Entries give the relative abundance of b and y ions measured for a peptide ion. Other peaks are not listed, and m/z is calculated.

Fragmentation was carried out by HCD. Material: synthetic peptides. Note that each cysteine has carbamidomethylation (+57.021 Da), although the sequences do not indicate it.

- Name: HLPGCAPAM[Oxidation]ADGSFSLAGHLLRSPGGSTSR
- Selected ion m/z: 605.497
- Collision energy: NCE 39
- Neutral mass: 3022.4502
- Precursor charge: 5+
|Ion m/z|Abund|assignment|
|:---|:---|:---|
|175.119|43.1|y1|
|251.150|100.0|b2|
|262.151|6.3|y2|
|318.650|9.4|b6 2+|
|367.176|10.7|b7 2+|
|405.224|9.7|b4|
|423.234|10.1|y12 3+|
|450.231|2.7|y4|
|452.733|8.5|y9 2+|
|465.920|4.9|y14 3+|
|503.615|4.6|y15 3+|
|507.252|7.6|y5|
|509.275|12.8|y10 2+|
|532.625|4.2|y16 3+|
|564.274|5.2|y6|
|565.255|26.1|b5|
|565.817|27.2|y11 2+|
|634.347|19.7|y12 2+|
|636.292|70.1|b6|
|661.326|17.2|y7|
|662.858|62.6|y13 2+|
|698.376|81.0|y14 2+|
|748.358|18.2|y8|
|754.918|32.3|y15 2+|
|798.434|58.5|y16 2+|
|804.382|13.3|b8|
|871.968|29.3|y17 2+|
|915.484|13.2|y18 2+|
|943.995|24.9|y19 2+|
|1001.509|18.7|y20 2+|
|1037.027|13.9|y21 2+|
$$$$

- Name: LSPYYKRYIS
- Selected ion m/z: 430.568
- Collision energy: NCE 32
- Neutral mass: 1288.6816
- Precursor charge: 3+
|Ion m/z|Abund|assignment|
|:---|:---|:---|
|106.050|8.2|y1|
|201.123|27.3|b2|
|219.134|4.7|y2|
|415.232|11.7|y6 2+|
|496.764|29.7|y7 2+|
|536.285|5.8|b8 2+|
|538.298|17.0|y4|
|545.290|53.3|y8 2+|
|588.806|23.7|y9 2+|
|666.393|38.7|y5|
|829.457|100.0|y6|
|992.520|67.7|y7|
$$$$

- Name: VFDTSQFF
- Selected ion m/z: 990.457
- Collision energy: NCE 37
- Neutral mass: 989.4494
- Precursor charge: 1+
|Ion m/z|Abund|assignment|
|:---|:---|:---|
|166.086|75.7|y1|
|247.144|100.0|b2|
|313.155|42.0|y2|
|362.171|93.2|b3|
|441.213|1.6|y3|
|463.219|28.7|b4|
|528.245|1.7|y4|
|550.251|6.4|b5|
|678.309|2.5|b6|
$$$$

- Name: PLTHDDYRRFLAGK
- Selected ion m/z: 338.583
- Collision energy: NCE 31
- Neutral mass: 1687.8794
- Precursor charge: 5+
|Ion m/z|Abund|assignment|
|:---|:---|:---|
|147.113|40.3|y1|
|204.134|27.7|y2|
|225.129|14.3|b4 2+|
|268.166|2.6|y5 2+|
|275.171|19.3|y3|
|282.642|10.1|b5 2+|
|337.535|100.0|y8 3+|
|340.156|24.5|b6 2+|
|375.877|4.5|y9 3+|
|388.255|5.8|y4|
|414.219|12.5|y10 3+|
|459.906|40.2|y11 3+|
|493.588|17.6|y12 3+|
|505.798|76.5|y8 2+|
|563.312|9.9|y9 2+|
|620.825|33.9|y10 2+|
|689.355|9.1|y11 2+|
$$$$

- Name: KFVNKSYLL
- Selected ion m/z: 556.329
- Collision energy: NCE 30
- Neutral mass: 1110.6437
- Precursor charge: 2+
|Ion m/z|Abund|assignment|
|:---|:---|:---|
|132.102|35.7|y1|
|245.186|78.6|y2|
|276.171|37.7|b2|
|352.708|3.7|b6 2+|
|375.239|44.4|b3|
|408.249|1.8|y3|
|418.747|1.5|y7 2+|
|434.240|30.9|b7 2+|
|489.282|30.5|b4|
|490.782|93.0|b8 2+|
|492.282|26.7|y8 2+|
|495.281|3.0|y4|
|617.377|39.5|b5|
|623.376|20.6|y5|
|704.409|17.6|b6|
|737.419|49.5|y6|
|836.488|100.0|y7|
|867.472|57.4|b7|
|980.556|29.4|b8|
|983.556|90.2|y8|
$$$$

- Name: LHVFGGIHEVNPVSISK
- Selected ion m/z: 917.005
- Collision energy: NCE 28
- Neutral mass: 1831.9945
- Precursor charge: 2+
|Ion m/z|Abund|assignment|
|:---|:---|:---|
|147.113|7.6|y1|
|234.145|29.3|y2|
|251.150|100.0|b2|
|347.229|9.6|y3|
|350.219|98.5|b3|
|434.261|44.5|y4|
|602.317|14.5|b11 2+|
|611.330|13.9|b6|
|630.382|35.1|y6|
|650.844|12.1|b12 2+|
|700.378|16.1|b13 2+|
|724.414|45.1|b7|
|742.399|12.7|y14 2+|
|743.894|26.6|b14 2+|
|744.425|36.0|y7|
|791.933|98.9|y15 2+|
|843.952|32.1|b16 2+|
|860.462|42.5|y16 2+|
|990.516|13.0|b9|
|1109.595|51.8|y10|
|1203.627|37.3|b11|
|1279.700|14.1|y12|
|1336.722|40.8|y13|
|1399.748|14.3|b13|
|1483.790|50.4|y14|
|1582.859|11.5|y15|
$$$$